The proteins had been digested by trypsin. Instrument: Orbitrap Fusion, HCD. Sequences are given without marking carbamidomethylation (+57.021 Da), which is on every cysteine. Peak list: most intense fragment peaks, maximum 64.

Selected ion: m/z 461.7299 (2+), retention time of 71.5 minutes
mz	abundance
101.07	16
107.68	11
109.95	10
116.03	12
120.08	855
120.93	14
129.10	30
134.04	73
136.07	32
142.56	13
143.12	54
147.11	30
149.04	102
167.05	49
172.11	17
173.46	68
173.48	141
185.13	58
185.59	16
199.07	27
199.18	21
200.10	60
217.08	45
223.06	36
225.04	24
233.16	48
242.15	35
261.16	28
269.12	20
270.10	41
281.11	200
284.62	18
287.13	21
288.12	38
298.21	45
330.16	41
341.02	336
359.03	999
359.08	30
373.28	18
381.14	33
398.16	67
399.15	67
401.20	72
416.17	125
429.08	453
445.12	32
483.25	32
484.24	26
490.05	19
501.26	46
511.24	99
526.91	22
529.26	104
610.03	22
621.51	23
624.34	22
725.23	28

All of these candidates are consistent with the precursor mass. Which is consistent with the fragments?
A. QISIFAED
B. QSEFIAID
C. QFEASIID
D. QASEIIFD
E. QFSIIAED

The answer is D.

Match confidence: confident, 99%
Fragment assignments: y1 at 134.04, y2 at 281.11, b2 at 200.10, b3 at 287.13, b4 at 416.17, b5 at 529.26, y1-H2O at 116.03, b3-H2O at 269.12, b3-NH3 at 270.10, b4-H2O at 398.16, b4-NH3 at 399.15, b5-H2O at 511.24, a1 at 101.07, a2 at 172.11, a5 at 501.26, int(ASE) at 288.12, int(SEI) at 330.16, int(ASEI) at 401.20, F immonium at 120.08